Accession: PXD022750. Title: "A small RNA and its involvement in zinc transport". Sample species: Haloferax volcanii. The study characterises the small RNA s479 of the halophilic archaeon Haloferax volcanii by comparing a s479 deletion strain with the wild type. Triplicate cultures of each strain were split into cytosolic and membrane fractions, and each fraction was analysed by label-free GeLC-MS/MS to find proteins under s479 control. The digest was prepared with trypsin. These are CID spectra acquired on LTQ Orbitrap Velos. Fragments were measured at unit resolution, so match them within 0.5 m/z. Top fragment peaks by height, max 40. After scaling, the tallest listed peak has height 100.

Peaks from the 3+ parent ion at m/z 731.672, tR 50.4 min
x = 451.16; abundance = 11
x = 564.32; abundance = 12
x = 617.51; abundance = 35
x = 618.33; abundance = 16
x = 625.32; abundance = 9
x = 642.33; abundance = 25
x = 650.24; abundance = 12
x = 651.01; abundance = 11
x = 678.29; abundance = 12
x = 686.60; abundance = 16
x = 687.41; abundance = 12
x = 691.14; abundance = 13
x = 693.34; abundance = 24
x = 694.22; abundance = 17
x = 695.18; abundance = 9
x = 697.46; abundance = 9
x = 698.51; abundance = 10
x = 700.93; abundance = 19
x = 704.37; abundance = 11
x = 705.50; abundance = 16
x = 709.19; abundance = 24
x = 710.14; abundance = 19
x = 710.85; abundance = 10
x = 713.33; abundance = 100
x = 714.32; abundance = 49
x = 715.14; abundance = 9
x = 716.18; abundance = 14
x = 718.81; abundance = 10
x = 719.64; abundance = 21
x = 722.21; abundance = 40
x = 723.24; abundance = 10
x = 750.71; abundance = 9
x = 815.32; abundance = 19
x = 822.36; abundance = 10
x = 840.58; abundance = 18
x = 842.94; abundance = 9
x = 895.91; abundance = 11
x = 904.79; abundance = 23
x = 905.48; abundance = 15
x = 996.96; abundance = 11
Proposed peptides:
- EAAIEALREDSDAEEIEM(+15.99)R - 0.99
Modified residues: oxidation on M18
Formula: C88H145N25O38S
Calculated monoisotopic mass: 2191.9903 Da
Protein: CDC48 family AAA ATPase (FQA18_03900, A0A558GDU7)
Taxon: Haloferax volcanii
Observed mass: 2191.994 Da
Residues whose order the peaks leave open: E1-A2, A3-E5, A6-L7, R8-A13, E17-R19
Fragment annotation:
451.16 y3+
564.32 y4+
686.60 b13++
693.34 y5+
698.51 b7+
815.32 b15++
822.36 y6+
840.58 y14++
996.96 y17++